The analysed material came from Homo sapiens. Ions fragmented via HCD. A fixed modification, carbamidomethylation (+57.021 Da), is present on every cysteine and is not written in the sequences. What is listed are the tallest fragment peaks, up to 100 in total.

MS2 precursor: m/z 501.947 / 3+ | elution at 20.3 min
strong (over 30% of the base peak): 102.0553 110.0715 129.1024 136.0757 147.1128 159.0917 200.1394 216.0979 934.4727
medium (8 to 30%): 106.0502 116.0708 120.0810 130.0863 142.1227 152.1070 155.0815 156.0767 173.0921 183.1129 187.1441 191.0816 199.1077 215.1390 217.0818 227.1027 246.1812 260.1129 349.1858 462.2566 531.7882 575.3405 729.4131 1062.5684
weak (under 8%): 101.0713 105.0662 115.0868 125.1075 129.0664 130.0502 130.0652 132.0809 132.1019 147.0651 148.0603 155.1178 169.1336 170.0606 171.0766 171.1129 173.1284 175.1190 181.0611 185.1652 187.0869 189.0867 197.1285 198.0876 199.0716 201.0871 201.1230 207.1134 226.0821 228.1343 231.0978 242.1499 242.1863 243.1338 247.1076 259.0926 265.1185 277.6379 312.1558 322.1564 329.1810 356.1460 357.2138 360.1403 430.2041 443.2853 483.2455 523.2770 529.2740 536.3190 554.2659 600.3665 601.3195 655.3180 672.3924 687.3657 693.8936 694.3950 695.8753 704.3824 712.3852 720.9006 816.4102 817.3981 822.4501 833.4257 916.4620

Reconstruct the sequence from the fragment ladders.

Precursor (3+) at m/z 501.947: neutral mass 1502.819 Da.

y series read C-terminus first; origin at water plus a proton (19.018):
y1 147.1128: +128.0950 = K
y2 246.1812: +99.0684 = V
y4 462.2566: +216.0754 = a gap that could be D + T, or E + S
y5 575.3405: +113.0839 = L/I
y6 704.3824: +129.0419 = E
y7 833.4257: +129.0433 = E
y8 934.4727: +101.0470 = T
y9 1062.5684: +128.0957 = K
How far from the last y ion to MH+? 441.26 = a gap of unknown composition

The b ladder begins at 1.007 (a proton) and is read from the N-terminus:
b2 215.1390: +214.1317 = a gap that could be L/I + T
b3 329.1810: +114.0420 = N

Joining the ladders at b 329.1810 and y 1062.5684: 113.08 = L/I

So far the sequence reads {214.1317}NLKTEEL{216.0754}VK, with masses in place of the unread parts. Mass does not tell L from I, so L stands for either.

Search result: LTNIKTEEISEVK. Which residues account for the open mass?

Gap 214.1317 -> LT (214.132)
Gap 216.0754 -> SE (216.075)
Peptide mass: 1502.819 Da (calculated).

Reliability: very high
Interpreted peaks: [(129.1024, "y1-18"), (102.0553, "imm E"), (147.1128, "y1"), (934.4727, "y8"), (187.1441, "a2"), (246.1812, "y2"), (1062.5684, "y9"), (130.0863, "y1-17"), (462.2566, "y4"), (215.1390, "b2"), (531.7882, "y9^2"), (575.3405, "y5"), (833.4257, "y7"), (360.1403, "internal-TEE"), (916.4620, "y8-18"), (704.3824, "y6"), (197.1285, "b2-18"), (329.1810, "b3"), (695.8753, "y12^2"), (312.1558, "b3-17"), (523.2770, "y9-17^2"), (357.2138, "y3-18")]